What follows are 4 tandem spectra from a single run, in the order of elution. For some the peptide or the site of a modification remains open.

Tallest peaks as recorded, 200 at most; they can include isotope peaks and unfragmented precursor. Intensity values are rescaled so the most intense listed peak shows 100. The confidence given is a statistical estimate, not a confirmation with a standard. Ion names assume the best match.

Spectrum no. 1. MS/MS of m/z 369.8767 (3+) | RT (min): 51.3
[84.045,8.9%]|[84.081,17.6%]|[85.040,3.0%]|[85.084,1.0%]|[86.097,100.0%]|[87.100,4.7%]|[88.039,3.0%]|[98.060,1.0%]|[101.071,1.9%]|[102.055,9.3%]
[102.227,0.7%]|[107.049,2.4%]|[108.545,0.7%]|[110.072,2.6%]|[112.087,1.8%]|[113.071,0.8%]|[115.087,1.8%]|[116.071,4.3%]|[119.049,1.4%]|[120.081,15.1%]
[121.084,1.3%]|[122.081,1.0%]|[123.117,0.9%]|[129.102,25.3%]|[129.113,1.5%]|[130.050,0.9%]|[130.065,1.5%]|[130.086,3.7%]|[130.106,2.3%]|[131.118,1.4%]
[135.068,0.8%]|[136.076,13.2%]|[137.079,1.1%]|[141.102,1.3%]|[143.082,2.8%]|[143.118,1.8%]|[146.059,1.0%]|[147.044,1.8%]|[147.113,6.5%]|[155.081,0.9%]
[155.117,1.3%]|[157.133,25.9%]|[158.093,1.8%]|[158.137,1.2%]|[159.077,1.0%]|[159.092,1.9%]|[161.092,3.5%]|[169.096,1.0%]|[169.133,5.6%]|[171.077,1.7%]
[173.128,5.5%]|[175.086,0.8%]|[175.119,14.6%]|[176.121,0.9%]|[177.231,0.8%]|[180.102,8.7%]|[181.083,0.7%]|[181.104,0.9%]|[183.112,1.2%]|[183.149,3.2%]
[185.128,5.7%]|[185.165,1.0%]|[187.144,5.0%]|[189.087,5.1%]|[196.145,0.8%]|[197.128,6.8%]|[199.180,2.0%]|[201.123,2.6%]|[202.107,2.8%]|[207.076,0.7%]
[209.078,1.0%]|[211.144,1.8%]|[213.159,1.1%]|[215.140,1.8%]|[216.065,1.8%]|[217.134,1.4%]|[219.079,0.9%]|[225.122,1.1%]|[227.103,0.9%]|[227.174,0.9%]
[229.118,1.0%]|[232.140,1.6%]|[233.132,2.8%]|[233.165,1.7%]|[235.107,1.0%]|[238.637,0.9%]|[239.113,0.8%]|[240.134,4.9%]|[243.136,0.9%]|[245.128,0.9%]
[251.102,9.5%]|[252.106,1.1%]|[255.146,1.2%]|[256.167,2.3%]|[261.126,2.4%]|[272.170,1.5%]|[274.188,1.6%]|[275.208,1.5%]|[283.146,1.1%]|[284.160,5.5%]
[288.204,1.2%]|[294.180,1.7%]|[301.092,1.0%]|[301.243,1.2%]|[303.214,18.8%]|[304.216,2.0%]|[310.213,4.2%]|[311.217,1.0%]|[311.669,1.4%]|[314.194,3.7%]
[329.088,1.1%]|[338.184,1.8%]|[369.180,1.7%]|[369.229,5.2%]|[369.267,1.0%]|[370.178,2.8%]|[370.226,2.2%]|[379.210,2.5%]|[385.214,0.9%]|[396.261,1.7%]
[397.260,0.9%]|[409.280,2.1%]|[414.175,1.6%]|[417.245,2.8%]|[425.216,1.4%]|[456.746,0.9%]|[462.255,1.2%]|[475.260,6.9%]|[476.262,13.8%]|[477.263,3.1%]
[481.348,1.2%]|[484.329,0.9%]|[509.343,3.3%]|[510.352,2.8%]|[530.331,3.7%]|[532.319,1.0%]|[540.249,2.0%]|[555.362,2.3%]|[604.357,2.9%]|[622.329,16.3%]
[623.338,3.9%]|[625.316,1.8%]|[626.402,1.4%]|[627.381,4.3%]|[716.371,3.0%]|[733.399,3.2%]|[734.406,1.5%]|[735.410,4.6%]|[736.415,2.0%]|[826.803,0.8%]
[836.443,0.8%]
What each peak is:
- y1, 175.119
- y2, 232.140
- y3, 379.210
- y4, 476.262
- y4 2+, 238.637
- y5, 604.357
- y6, 733.399
- b2, 261.126
- y1-NH3, 158.093
- y6-NH3, 716.371
- b2-CH4SO, 197.128
- b3-CH4SO, 310.213
- a2, 233.132
- immonium E-H2O, 84.045
- immonium K-NH3, 84.081
- immonium L/I, 86.097
- immonium E, 102.055
- immonium R-NH3, 112.087
- immonium F, 120.081
- immonium R, 129.113
- immonium K-NH3 M+1, 85.084
- immonium L/I M+1, 87.100
- immonium F M+1, 121.084
- y1 M+1, 176.121
- b3-CH4SO M+1, 311.217
- y4 M+1, 477.263
- y6 M+1, 734.406
Proposed sequence: LM[+15.9949]IEKPFGR as its M+1 isotope (moderate, 70%)
Neutral mass: 1106.608 Da (M+1 peak)

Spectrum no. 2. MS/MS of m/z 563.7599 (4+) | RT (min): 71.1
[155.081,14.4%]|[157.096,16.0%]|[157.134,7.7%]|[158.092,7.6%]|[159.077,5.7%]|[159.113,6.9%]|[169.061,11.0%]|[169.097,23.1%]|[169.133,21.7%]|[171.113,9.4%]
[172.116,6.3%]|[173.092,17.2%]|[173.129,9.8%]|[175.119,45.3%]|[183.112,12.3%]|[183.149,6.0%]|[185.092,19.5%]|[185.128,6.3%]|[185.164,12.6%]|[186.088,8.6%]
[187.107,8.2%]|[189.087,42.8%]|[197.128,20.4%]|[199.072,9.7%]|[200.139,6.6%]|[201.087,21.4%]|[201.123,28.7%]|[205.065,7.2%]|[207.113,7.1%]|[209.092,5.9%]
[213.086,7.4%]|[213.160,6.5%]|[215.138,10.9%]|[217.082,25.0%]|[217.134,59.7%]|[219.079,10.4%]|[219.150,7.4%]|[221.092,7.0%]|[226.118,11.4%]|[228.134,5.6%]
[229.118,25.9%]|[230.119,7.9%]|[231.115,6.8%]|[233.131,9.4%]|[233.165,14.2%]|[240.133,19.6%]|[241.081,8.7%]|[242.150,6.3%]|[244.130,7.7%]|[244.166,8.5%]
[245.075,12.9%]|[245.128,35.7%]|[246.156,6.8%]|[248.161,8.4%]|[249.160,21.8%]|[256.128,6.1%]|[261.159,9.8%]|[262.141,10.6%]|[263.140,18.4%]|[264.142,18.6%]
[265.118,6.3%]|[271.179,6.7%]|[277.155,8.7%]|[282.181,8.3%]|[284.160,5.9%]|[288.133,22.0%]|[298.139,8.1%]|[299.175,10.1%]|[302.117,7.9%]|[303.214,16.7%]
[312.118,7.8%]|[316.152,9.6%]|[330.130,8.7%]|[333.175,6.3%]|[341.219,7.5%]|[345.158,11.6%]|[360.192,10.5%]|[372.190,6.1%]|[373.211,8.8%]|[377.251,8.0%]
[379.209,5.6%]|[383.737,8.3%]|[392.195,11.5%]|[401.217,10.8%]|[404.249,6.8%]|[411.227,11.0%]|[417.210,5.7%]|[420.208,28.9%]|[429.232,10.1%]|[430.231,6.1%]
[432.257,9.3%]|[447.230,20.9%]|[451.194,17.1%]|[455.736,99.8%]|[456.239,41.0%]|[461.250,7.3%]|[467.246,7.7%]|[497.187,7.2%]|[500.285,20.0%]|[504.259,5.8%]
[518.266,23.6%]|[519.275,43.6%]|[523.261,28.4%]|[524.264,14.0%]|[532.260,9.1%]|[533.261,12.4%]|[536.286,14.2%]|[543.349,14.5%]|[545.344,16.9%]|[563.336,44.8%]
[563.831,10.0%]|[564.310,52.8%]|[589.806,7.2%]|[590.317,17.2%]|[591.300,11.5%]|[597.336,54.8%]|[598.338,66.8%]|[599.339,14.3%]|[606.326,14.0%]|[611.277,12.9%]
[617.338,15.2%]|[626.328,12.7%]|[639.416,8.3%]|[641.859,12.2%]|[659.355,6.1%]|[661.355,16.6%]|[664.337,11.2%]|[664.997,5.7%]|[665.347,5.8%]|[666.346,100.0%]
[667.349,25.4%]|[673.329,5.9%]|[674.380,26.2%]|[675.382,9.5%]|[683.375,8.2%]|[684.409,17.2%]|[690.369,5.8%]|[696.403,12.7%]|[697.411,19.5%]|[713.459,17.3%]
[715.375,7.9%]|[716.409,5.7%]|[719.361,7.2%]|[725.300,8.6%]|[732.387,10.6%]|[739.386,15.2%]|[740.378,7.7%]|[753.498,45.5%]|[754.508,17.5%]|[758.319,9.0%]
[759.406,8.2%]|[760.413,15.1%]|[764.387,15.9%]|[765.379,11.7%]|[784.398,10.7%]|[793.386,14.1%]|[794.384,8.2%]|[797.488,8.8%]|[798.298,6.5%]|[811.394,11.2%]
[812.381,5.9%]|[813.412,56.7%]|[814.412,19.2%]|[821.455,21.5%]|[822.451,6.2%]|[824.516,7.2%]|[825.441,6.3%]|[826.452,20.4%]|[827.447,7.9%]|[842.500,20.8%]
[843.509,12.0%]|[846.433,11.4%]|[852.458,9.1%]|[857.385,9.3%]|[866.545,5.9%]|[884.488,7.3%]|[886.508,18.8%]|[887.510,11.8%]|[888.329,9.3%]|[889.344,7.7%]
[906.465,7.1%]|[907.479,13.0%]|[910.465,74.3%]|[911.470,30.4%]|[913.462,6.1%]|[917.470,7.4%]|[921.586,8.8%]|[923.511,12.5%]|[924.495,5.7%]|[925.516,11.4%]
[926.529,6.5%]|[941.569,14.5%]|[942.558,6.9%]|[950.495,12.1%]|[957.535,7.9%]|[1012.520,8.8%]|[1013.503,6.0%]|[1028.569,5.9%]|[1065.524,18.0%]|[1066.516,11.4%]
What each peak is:
- y1, 175.119
- y2, 303.214
- y3, 432.257
- y4, 545.344
- y5, 674.380
- y6, 821.455
- y6 2+, 411.227
- y7, 950.495
- y8, 1065.524
- y8 2+, 533.261
- y9 2+, 589.806
- b2, 186.088
- y7-NH3 2+, 467.246
- b2-NH3, 169.061
- b8-NH3, 798.298
- a2, 158.092
- y5 M+1, 675.382
- y6 M+1, 822.451
Proposed sequence: ANGDRDGEEELDEFELEKR as its M+1 isotope (strong, 90%)
Mods: none; Protein match: W2 domain-containing protein (PANT1444_LOCUS21774, A0A7S0I684); Neutral mass: 2251.010 Da (M+1 peak)

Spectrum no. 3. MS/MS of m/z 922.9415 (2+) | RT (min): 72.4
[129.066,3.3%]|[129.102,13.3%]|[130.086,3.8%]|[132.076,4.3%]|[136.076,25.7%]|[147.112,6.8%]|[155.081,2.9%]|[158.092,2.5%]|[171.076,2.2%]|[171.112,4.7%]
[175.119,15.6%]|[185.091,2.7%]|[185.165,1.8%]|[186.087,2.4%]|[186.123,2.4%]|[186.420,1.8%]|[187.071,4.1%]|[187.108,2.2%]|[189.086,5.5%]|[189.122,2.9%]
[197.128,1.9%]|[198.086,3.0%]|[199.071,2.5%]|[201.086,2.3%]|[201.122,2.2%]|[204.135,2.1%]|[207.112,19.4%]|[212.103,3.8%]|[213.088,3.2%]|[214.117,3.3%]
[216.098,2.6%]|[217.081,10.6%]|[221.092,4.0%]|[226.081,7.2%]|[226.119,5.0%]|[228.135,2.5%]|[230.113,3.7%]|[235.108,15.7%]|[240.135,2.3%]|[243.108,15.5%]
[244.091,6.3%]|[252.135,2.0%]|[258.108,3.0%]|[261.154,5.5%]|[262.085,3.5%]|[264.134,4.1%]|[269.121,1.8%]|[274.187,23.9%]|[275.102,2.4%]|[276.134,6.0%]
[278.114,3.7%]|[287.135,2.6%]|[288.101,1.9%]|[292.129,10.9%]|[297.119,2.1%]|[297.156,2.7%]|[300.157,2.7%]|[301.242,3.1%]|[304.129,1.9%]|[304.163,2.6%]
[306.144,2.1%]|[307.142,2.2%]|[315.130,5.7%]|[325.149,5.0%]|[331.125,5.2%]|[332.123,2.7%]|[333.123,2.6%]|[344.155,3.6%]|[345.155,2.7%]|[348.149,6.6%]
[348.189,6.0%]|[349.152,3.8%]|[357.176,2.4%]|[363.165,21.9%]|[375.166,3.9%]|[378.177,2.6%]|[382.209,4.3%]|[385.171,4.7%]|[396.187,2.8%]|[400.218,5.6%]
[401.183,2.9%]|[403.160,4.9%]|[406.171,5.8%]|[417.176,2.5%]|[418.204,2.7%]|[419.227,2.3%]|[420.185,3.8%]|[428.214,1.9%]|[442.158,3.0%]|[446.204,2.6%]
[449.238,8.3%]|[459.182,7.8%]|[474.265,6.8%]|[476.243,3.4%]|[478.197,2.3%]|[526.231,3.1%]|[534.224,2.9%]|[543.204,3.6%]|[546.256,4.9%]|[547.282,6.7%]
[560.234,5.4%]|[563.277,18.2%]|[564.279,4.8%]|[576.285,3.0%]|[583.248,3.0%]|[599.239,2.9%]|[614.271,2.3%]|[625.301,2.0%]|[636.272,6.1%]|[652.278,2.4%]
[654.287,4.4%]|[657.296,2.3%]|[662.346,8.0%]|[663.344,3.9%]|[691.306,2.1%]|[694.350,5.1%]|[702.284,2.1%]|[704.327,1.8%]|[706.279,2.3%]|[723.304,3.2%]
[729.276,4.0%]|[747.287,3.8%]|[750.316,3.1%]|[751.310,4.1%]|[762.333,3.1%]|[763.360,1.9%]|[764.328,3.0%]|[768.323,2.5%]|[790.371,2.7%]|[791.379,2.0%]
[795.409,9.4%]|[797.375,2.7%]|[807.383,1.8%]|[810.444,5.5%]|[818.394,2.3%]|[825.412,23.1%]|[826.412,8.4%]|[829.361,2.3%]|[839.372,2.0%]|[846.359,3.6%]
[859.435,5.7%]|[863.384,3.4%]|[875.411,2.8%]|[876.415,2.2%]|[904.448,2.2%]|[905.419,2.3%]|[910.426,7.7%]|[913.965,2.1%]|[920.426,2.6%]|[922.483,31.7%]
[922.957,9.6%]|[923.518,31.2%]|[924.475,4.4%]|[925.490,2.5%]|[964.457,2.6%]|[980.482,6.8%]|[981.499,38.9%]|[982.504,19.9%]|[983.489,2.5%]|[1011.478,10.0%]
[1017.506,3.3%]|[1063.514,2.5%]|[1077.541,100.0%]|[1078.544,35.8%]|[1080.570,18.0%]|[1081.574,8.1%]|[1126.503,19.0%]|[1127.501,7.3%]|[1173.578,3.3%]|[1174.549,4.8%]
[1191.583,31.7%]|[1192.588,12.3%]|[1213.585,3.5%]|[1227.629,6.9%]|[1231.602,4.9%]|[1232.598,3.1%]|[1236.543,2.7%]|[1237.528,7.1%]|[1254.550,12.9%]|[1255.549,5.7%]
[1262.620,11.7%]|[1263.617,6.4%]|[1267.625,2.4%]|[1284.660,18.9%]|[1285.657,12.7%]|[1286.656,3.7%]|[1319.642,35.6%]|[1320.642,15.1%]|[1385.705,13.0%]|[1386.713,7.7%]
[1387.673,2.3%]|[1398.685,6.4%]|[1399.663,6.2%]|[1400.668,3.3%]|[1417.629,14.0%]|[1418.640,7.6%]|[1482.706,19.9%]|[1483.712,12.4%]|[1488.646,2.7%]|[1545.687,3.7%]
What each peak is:
- y1, 147.112
- y2, 261.154
- y3, 348.189
- y4, 449.238
- y5, 563.277
- y6, 662.346
- y7, 825.412
- y9, 981.499
- y10, 1080.570
- y11, 1227.629
- y12, 1284.660
- y13, 1385.705
- b2, 217.081
- b3, 331.125
- b4, 459.182
- b5, 560.234
- b7, 764.328
- b8, 863.384
- y1-H2O, 129.102
- y1-NH3, 130.086
- y5-NH3, 546.256
- y12-NH3, 1267.625
- b2-H2O, 199.071
- b4-NH3, 442.158
- b5-NH3, 543.204
- b6-H2O, 599.239
- b7-NH3, 747.287
- b8-NH3, 846.359
- a2, 189.086
- internal-QTG, 287.135
- internal-GFV, 304.163
- internal-TGF, 306.144
- internal-NQT, 344.155
- internal-NTSN, 417.176
- internal-VGVY, 419.227
- immonium Y, 136.076
- y5 M+1, 564.279
- y6 M+1, 663.344
- y7 M+1, 826.412
- y9 M+1, 982.504
- y10 M+1, 1081.574
- y12 M+1, 1285.657
- y12 M+2, 1286.656
- y13 M+1, 1386.713
Proposed sequence: SENQTGFVGVYVNTSNK as its M+1 isotope (strong, 90%)
Mods: none; Protein match: AP2/ERF domain-containing protein (PANT1444_LOCUS14743, A0A7S0HSM6); Neutral mass: 1843.868 Da (M+1 peak)

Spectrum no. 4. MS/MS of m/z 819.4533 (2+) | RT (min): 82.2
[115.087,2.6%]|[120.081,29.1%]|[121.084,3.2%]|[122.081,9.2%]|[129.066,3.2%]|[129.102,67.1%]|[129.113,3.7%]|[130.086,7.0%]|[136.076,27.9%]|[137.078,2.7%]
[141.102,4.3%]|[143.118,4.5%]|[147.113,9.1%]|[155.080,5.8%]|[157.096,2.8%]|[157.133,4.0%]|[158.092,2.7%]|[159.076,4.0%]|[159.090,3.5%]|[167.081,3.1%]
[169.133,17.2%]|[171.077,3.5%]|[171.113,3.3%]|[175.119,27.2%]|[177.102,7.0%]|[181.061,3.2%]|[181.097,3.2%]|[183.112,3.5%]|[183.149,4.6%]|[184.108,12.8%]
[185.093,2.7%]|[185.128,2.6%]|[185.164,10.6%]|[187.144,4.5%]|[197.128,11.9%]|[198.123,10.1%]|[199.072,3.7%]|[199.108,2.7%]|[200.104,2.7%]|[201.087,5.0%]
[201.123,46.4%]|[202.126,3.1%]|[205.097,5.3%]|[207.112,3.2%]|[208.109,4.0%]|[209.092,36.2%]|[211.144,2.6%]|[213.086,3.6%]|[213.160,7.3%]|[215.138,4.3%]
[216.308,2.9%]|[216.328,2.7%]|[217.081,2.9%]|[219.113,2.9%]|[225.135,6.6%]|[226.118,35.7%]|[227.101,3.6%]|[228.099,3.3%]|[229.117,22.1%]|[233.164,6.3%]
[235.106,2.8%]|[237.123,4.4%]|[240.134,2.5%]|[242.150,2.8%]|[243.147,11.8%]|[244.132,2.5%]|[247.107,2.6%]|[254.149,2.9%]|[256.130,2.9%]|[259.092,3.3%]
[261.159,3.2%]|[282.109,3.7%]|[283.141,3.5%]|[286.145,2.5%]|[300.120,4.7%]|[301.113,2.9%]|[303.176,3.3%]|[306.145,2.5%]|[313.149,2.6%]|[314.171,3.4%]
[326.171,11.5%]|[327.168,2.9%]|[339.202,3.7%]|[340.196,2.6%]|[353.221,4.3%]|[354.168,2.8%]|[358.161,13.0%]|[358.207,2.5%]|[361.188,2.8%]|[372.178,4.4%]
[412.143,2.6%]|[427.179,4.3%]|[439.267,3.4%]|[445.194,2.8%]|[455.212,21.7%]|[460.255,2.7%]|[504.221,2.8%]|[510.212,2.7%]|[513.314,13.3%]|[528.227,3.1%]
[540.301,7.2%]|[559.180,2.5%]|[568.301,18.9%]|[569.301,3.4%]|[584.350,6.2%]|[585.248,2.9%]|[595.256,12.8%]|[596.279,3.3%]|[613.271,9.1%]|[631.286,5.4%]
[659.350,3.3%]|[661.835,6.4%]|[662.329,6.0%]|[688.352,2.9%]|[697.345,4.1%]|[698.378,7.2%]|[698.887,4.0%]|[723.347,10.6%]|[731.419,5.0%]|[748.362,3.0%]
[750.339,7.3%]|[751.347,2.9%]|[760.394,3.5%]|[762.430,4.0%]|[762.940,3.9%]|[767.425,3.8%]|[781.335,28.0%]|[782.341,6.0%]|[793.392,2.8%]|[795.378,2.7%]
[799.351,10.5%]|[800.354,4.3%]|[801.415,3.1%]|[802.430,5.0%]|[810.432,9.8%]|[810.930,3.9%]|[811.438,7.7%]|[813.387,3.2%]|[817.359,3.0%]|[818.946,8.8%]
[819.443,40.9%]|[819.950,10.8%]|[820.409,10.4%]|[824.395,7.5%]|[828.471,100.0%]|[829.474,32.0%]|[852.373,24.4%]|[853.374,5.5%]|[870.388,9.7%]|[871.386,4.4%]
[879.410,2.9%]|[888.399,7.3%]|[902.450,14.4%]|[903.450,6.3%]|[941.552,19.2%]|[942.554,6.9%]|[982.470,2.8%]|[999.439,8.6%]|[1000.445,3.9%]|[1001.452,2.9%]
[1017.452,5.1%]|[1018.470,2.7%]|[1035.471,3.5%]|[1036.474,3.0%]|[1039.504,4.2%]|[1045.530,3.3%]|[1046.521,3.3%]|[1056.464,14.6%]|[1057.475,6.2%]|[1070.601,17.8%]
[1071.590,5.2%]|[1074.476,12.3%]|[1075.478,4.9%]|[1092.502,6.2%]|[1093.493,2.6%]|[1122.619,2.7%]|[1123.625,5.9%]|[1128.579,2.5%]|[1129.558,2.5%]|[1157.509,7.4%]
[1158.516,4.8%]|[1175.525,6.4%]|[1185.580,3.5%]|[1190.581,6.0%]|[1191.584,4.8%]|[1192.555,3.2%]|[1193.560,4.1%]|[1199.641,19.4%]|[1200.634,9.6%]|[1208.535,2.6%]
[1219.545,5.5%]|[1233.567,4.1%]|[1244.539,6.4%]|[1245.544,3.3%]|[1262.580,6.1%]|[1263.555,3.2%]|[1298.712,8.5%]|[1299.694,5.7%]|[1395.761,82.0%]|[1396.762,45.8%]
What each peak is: no assignments
Proposed sequence: no confident match
Neutral mass: 1636.892 Da

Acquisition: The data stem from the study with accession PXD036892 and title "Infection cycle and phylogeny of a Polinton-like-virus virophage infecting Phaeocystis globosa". Recorded for this sample: method: Q Exactive HF. Peptides were generated by digestion with trypsin. The fragments were produced by HCD.